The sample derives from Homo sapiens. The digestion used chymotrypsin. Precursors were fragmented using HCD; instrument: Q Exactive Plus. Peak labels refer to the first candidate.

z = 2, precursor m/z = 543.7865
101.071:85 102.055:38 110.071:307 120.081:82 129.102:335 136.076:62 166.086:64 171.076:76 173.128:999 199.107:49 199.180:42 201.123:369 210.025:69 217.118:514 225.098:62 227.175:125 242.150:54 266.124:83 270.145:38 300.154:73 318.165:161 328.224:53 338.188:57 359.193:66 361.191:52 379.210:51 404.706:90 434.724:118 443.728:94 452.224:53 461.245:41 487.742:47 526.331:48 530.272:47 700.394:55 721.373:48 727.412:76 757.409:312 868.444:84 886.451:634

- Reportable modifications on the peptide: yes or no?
  No, none.

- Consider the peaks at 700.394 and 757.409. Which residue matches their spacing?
  The observed gap, 57.015, agrees with the residue mass of glycine (G), 57.021.

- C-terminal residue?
  F, that is, phenylalanine.

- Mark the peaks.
  166.086 → y1 +F
700.394 → y6
757.409 → y7 +G
379.210 → y7^2+
886.451 → y8 +E
443.728 → y8^2+
201.123 → b2 +TV
404.706 → b8^2+
461.245 → b9^2+ +I
868.444 → y8-H2O
434.724 → y8-H2O^2+
173.128 → a2
102.055 → immonium E
110.071 → immonium H
120.081 → immonium F

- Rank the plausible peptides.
  TVEGGHRAIF, almost certain

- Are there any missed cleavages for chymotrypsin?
  No site was missed.

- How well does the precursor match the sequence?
  A theoretical m/z of 543.7882 puts the error at -3.1 ppm.

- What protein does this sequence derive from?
  Prohibitin-2 (PHB2, Q99623), residues 42 to 51.